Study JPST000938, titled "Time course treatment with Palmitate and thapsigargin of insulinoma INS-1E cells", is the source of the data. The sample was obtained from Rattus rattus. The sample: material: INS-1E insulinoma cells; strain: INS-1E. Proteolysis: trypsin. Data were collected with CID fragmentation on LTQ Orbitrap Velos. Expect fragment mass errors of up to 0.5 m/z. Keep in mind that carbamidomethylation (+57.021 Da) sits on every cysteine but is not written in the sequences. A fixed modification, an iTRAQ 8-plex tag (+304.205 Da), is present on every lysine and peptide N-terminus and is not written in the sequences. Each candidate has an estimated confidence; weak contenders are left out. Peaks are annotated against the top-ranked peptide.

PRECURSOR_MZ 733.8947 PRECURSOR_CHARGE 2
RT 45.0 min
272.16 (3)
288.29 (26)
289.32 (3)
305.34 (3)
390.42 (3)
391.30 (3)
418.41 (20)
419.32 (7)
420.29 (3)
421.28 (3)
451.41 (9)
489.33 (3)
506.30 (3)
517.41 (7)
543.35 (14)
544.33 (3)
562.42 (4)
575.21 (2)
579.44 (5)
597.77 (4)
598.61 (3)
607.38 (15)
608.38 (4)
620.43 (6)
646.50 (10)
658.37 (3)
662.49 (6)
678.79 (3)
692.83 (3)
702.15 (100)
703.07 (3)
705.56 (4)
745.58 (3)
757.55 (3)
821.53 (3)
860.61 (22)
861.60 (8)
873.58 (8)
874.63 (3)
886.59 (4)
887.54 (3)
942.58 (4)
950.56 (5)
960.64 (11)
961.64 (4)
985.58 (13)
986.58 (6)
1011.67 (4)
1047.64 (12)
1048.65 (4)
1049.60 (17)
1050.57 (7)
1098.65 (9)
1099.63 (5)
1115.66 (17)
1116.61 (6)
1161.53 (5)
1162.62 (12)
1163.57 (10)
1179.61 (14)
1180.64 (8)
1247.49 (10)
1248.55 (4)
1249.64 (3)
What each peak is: 288.29 y_2 +LR | 607.38 y_5 +GM(ox)D | 821.53 y_7 +VD | 950.56 y_8 +E | 1049.60 y_9 +V | 418.41 b_1 +I | 517.41 b_2 +V | 646.50 b_3 +E | 745.58 b_4 +V | 860.61 b_5 +D | 1179.61 b_8 +GM(ox)D | 1047.64 b_7-NH3 | 1162.62 b_8-NH3 | 390.42 a_1 | 419.32 b_1+i | 608.38 y_5+i | 861.60 b_5+i | 1048.65 b_7-NH3+i | 1050.57 y_9+i | 1163.57 b_8-NH3+i | 1180.64 b_8+i
First choice: IVEVDGM(ox)DLR
Match confidence: almost certain, 99%
Chemical formula: C55[13C]7H107N16[15N]O21S | Calculated mass: 1465.7753 Da | Precursor error: -0.3 ppm | Matched intensity: 41% | Bonds covered: 6 of 9 | Measured neutral mass: 1465.775 Da | Residues whose order the peaks leave open: G6-D8, L9-R10